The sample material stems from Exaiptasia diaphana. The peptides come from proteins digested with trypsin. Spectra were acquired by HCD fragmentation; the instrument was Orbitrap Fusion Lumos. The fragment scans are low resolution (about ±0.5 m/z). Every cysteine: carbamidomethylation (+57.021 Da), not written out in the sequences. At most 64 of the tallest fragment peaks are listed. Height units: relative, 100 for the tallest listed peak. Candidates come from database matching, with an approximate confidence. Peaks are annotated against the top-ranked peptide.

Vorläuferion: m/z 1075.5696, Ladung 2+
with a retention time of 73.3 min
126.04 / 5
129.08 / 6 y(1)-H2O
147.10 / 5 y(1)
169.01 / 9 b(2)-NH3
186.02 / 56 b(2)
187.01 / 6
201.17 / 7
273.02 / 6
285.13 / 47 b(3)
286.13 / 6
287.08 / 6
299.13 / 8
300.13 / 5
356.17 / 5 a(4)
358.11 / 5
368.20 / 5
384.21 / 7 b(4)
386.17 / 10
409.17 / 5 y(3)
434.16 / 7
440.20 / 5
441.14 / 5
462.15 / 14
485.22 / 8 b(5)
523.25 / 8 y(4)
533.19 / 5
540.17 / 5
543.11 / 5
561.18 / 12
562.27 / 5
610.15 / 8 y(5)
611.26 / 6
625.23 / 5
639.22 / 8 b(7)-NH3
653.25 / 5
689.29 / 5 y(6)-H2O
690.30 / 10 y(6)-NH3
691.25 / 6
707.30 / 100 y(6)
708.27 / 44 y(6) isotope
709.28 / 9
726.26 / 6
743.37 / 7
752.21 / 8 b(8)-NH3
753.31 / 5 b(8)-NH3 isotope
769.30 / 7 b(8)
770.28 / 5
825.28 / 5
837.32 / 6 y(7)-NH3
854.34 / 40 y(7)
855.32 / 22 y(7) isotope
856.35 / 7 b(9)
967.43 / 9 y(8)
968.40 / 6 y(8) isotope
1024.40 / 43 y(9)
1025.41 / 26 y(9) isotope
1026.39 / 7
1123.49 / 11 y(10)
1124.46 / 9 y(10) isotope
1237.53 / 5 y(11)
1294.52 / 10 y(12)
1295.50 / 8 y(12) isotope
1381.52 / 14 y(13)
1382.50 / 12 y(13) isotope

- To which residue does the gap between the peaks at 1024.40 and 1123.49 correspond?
  It works out to 99.09, which fits valine (V) (residue mass 99.07).

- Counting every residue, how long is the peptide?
  The peptide is 21 residues long.

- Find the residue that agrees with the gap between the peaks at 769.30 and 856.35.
  The gap equals 87.05 and corresponds to serine (S), which has a residue mass of 87.03.

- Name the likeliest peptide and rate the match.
  #1 GQVVTGNLSGNVGLFPSNYVK, 0.99

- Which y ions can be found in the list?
  y1, y3, y4, y5, y6, y7, y8, y9, y10, y11, y12 and y13.

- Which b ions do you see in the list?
  b2, b3, b4, b5, b8 and b9.

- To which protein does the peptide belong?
  Growth factor receptor-bound protein 2 (A0A913XAE1), residues 200 to 220.

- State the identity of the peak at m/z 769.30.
  For m/z 769.30, the assignment is b(8): the first 8 residues (GQVVTGNL), charge 1+.